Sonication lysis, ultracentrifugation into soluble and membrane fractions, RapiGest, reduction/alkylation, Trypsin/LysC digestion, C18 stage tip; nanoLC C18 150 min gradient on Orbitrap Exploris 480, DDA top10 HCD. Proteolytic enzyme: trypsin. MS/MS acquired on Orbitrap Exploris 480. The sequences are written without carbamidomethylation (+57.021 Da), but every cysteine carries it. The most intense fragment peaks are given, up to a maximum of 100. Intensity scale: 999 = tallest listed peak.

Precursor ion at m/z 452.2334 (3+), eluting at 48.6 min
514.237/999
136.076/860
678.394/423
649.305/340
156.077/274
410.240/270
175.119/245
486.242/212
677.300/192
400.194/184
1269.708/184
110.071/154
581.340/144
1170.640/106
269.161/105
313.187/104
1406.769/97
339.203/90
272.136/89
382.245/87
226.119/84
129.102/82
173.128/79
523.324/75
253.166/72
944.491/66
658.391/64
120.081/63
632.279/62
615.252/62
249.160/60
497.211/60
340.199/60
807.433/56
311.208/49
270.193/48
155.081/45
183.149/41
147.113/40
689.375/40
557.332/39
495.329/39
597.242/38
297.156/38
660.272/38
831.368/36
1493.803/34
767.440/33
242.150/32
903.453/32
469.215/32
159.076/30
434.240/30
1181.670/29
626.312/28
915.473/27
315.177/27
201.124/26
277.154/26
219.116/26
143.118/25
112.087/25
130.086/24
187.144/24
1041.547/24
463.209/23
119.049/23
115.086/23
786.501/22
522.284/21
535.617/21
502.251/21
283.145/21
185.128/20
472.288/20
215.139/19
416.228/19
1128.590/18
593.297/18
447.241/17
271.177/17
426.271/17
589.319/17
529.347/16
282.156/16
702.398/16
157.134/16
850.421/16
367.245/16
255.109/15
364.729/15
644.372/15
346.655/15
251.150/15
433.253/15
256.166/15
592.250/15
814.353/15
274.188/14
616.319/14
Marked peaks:
156.077,y1
269.161,y2
340.199,y3
581.340,y6
678.394,y7
272.136,b2
400.194,b3
514.237,b4
677.300,b5
831.368,b7
251.150,y2-H2O
255.109,b2-NH3
497.211,b4-NH3
660.272,b5-NH3
814.353,b7-NH3
486.242,a4
649.305,a5
155.081,internal-PG
157.134,internal-AI-CO
185.128,internal-AI
226.119,internal-PGA
242.150,internal-GAI
256.166,internal-AIA
313.187,internal-GAIA
339.203,internal-PGAI
410.240,internal-PGAIA
523.324,internal-PGAIAI
110.071,immonium H
112.087,immonium R-NH3
136.076,immonium Y
First choice: RDQNYPGAIAIH
Match confidence: near certain, 99%
Chemical formula: C59H91N19O18; Monoisotopic mass: 1353.6789 Da; Error: -0.4 ppm; Matched intensity: 64%; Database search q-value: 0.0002; Cleavage: one end was not made by the enzyme